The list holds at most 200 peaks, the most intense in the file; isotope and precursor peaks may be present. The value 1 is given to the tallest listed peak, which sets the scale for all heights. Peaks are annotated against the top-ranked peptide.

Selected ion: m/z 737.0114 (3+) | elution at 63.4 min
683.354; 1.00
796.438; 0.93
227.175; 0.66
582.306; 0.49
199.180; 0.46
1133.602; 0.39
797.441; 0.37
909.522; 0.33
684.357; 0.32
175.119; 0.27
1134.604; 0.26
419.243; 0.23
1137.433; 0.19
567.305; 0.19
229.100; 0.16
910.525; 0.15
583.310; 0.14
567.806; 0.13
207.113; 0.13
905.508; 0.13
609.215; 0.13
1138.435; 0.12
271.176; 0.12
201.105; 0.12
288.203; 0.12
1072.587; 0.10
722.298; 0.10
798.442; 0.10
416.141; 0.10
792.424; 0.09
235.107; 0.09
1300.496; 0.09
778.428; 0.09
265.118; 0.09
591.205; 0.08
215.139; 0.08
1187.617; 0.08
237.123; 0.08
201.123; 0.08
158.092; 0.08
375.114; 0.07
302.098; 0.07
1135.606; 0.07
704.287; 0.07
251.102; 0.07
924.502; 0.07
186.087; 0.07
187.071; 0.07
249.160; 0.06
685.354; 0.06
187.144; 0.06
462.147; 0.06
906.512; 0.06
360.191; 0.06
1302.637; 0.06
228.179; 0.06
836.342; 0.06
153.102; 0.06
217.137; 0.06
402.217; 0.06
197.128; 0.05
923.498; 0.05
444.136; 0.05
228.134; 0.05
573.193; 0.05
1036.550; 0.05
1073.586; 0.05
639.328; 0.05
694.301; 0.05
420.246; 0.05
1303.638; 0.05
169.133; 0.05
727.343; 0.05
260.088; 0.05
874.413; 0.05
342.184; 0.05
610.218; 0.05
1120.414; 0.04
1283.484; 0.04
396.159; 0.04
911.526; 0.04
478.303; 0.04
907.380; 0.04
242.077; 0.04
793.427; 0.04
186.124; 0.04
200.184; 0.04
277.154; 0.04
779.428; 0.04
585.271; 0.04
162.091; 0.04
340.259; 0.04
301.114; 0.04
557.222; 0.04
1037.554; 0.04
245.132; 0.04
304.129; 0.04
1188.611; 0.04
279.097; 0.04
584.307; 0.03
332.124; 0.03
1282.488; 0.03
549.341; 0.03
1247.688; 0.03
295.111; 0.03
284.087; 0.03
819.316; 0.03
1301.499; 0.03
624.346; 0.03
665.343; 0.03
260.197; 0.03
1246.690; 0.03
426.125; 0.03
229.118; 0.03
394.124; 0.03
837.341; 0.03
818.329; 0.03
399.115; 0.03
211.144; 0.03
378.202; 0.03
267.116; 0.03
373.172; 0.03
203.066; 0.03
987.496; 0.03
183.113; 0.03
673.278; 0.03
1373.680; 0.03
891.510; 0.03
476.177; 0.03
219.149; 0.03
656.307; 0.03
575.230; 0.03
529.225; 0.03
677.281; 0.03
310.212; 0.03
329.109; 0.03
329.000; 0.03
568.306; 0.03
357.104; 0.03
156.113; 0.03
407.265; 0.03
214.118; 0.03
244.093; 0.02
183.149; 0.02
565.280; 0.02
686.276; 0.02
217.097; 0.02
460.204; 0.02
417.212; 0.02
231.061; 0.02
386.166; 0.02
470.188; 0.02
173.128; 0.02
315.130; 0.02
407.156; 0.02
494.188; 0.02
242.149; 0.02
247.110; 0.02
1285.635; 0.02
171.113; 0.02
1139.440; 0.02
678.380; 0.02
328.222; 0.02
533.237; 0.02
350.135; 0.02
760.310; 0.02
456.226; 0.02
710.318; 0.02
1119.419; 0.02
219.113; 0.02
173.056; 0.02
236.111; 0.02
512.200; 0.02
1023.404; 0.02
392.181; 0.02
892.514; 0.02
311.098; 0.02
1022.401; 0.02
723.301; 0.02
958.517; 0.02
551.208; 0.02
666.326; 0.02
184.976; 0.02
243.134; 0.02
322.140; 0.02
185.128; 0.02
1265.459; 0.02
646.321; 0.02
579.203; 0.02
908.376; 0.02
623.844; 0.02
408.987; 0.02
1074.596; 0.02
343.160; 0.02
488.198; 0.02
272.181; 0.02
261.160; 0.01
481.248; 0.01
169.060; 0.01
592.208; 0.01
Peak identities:
- y1 +R, 175.119
- y2 +L, 288.203
- y3 +M, 419.243
- y4 +Y, 582.306
- y5 +T, 683.354
- y5++, 342.184
- y6 +L, 796.438
- y7 +L, 909.522
- y8 +Y, 1072.587
- y9 +D, 1187.617
- y10 +D, 1302.637
- y11 +A, 1373.680
- b2 +FS, 235.107
- b3 +D, 350.135
- b4 +G, 407.156
- b5 +S, 494.188
- b6 +D, 609.215
- b7 +I, 722.298
- b8 +N, 836.342
- b9 +A, 907.380
- b10 +D, 1022.401
- b11 +D, 1137.433
- b12 +Y, 1300.496
- y1-NH3, 158.092
- y2-NH3, 271.176
- y3-NH3, 402.217
- y4-NH3, 565.280
- y5-H2O, 665.343
- y5-NH3, 666.326
- y6-H2O, 778.428
- y7-H2O, 891.510
- b2-H2O, 217.097
- b3-H2O, 332.124
- b5-H2O, 476.177
- b6-H2O, 591.205
- b7-H2O, 704.287
- b8-H2O, 818.329
- b8-NH3, 819.316
- b11-H2O, 1119.419
- b11-NH3, 1120.414
- b12-H2O, 1282.488
- a2, 207.113
- a3, 322.140
- a7, 694.301
- internal DG, 173.056
- internal NA, 186.087
- internal AD, 187.071
- internal LT-CO, 187.144
- internal LT-H2O, 197.128
- internal DI-CO, 201.123
- internal SD, 203.066
- internal LT, 215.139
- internal ML-CO, 217.137
- internal IN, 228.134
- internal DI, 229.118
- internal DD, 231.061
- internal TY-CO, 237.123
- internal SDG-H2O, 242.077
- internal ML, 245.132
- internal TY-H2O, 247.110
- internal YL-CO, 249.160
- internal DY-CO, 251.102
- internal SDG, 260.088
- internal TY, 265.118
- internal YM-CO, 267.116
- internal YL, 277.154
- internal DY, 279.097
- internal YM, 295.111
- internal NAD, 301.114
- internal ADD, 302.098
- internal LLT-H2O, 310.212
- internal LLT, 328.222
- internal DIN, 343.160
- internal LTY-H2O, 360.191
- internal GSDI, 373.172
- internal DGSD, 375.114
- internal LTY, 378.202
- internal DYL, 392.181
- internal DDY, 394.124
- internal TYM, 396.159
- internal NADD, 416.141
- b2 M+1, 236.111
- y2-NH3 M+1, 272.181
- y3 M+1, 420.246
- y4 M+1, 583.310
- b6-H2O M+1, 592.208
- b6 M+1, 610.218
- y5 M+1, 684.357
- y5 M+2, 685.354
- b7 M+1, 723.301
- y6-H2O M+1, 779.428
- y6 M+1, 797.441
- y6 M+2, 798.442
- b8 M+1, 837.341
- y7-H2O M+1, 892.514
- b9 M+1, 908.376
- y7 M+1, 910.525
- y7 M+2, 911.526
- b10 M+1, 1023.404
- y8 M+1, 1073.586
- y8 M+2, 1074.596
- b11 M+1, 1138.435
- b11 M+2, 1139.440
- y9 M+1, 1188.611
- b12-H2O M+1, 1283.484
- b12 M+1, 1301.499
- y10 M+1, 1303.638
Top candidate: FSDGSDINADDYLLTYMLR
Match probability: 99%
Could also be: none
Modifications: none; Theoretical neutral mass: 2208.0045 Da; Backbone bonds with an ion: 17 of 18; Species: Roseburia intestinalis; Order not fixed by the main ion series: F1-S2
Probable co-eluting peptide: ILIPMINEAAFIK (2+), giving b2 227.175, y2 260.197, b3 340.259, y3 407.265, y4 478.303, y5 549.341, y6 678.380, y7 792.424, y8 905.508, y9 1036.550, y10 1133.602, y11 1246.690

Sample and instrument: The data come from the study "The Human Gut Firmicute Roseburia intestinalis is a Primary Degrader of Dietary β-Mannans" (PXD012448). Sample source (organism): Roseburia intestinalis L1-82. Conditions of this sample: strain: L1-82; genome: PRJNA30005; medium: YCFA with 0.5% glucose; time: mid-exponential phase. Enzyme: trypsin. The mass spectrometer used was Q Exactive, with HCD as the fragmentation method.